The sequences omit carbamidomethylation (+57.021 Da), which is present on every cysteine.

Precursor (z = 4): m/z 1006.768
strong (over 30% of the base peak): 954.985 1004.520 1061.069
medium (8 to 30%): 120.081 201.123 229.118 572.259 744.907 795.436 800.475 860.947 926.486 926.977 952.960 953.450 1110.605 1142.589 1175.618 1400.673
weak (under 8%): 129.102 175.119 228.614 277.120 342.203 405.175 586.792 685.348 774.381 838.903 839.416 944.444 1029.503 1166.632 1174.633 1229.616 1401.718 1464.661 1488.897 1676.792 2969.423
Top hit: DLIDDLKSELSGNFEQVIVGMMTPTVLYDVQELRR (prob. 0.99)
Monoisotopic mass: 4023.0333 Da
Intensity explained: 81%
Bond coverage: 20 of 34
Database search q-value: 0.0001
Protein: Annexin A4 (ANXA4, P09525)
Residues: 63-97
Taxon: Homo sapiens
Peak annotations:
120.081  immonium F
175.119  y1
201.123  a2
229.118  b2
277.120  int FE
342.203  b3
405.175  int FEQ
572.259  b5
685.348  b6
744.907  y12^2+
774.381  b14^2+
795.436  y13^2+
800.475  y6
838.903  b15^2+
860.947  y14^2+
926.486  y15^2+
954.985  y16^2+
1004.520  y17^2+
1029.503  b9
1061.069  y18^2+
1110.605  y19^2+
1142.589  b10
1174.633  y20^2+
1229.616  b11
1400.673  b13
1676.792  b15

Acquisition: Sampled organism(s): Homo sapiens. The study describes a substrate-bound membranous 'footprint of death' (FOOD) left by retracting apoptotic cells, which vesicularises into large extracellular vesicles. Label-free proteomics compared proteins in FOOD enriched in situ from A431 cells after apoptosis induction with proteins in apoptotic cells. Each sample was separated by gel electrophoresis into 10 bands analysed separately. Experimental condition: strain: A431; treatment: BH3-mimetic cocktail (ABT-737 plus S63845); dose: 2.5 µM ABT-737, 0.5 µM S63845. Proteins were proteolysed with trypsin. The instrument in this experiment was Orbitrap Eclipse; ions were fragmented by HCD.